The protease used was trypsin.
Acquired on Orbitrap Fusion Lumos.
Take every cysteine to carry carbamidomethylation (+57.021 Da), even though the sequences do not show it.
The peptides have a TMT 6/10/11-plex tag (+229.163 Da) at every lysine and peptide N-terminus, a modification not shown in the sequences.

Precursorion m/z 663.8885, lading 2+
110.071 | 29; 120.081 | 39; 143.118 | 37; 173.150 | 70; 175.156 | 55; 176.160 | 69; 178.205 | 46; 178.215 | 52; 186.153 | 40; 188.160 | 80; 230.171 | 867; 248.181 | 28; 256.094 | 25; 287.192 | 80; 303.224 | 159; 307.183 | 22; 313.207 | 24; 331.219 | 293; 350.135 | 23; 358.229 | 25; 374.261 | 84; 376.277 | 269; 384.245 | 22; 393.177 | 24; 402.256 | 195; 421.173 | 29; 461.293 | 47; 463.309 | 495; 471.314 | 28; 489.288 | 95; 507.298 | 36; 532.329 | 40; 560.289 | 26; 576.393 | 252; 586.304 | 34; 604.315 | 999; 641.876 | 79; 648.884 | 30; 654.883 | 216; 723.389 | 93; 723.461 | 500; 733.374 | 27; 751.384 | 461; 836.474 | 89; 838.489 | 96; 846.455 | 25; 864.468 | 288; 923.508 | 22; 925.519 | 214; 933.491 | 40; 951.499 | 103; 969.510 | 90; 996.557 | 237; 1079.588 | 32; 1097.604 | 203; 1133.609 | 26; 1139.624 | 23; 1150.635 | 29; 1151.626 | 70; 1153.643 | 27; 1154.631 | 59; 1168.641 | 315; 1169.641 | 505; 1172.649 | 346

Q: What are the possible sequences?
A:
  TASDFISK [secure]

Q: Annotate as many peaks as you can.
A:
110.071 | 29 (unassigned); 120.081 | 39 (immonium F); 143.118 | 37 (unassigned); 173.150 | 70 (unassigned); 175.156 | 55 (unassigned); 176.160 | 69 (unassigned); 178.205 | 46 (unassigned); 178.215 | 52 (unassigned); 186.153 | 40 (unassigned); 188.160 | 80 (unassigned); 230.171 | 867 (cleaved tag); 248.181 | 28 (unassigned); 256.094 | 25 (unassigned); 287.192 | 80 (unassigned); 303.224 | 159 (a1); 307.183 | 22 (unassigned); 313.207 | 24 (unassigned); 331.219 | 293 (b1); 350.135 | 23 (int(SDF)); 358.229 | 25 (unassigned); 374.261 | 84 (a2); 376.277 | 269 (y1); 384.245 | 22 (b2-H2O); 393.177 | 24 (unassigned); 402.256 | 195 (b2); 421.173 | 29 (int(ASDF)); 461.293 | 47 (a3); 463.309 | 495 (y2); 471.314 | 28 (unassigned); 489.288 | 95 (b3); 507.298 | 36 (unassigned); 532.329 | 40 (unassigned); 560.289 | 26 (unassigned); 576.393 | 252 (y3); 586.304 | 34 (b4-H2O); 604.315 | 999 (b4); 641.876 | 79 (unassigned); 648.884 | 30 (unassigned); 654.883 | 216 (parent-H2O++); 723.389 | 93 (a5); 723.461 | 500 (y4); 733.374 | 27 (b5-H2O); 751.384 | 461 (b5); 836.474 | 89 (a6); 838.489 | 96 (y5); 846.455 | 25 (b6-H2O); 864.468 | 288 (b6); 923.508 | 22 (a7); 925.519 | 214 (y6); 933.491 | 40 (b7-H2O); 951.499 | 103 (b7); 969.510 | 90 (unassigned); 996.557 | 237 (y7); 1079.588 | 32 (unassigned); 1097.604 | 203 (unassigned); 1133.609 | 26 (unassigned); 1139.624 | 23 (unassigned); 1150.635 | 29 (unassigned); 1151.626 | 70 (unassigned); 1153.643 | 27 (unassigned); 1154.631 | 59 (unassigned); 1168.641 | 315 (unassigned); 1169.641 | 505 (unassigned); 1172.649 | 346 (unassigned)

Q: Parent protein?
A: Gelsolin (GSN, Q3SX14, Bos taurus), residues 310 to 317; it is shared, with other genes numbering 1.

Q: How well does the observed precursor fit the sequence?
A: Since the calculated m/z is 663.8871, the error works out to +2.1 ppm.

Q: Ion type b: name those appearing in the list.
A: b1, b2, b3, b4, b5, b6 and b7.

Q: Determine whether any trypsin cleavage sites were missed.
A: Missed sites: 0.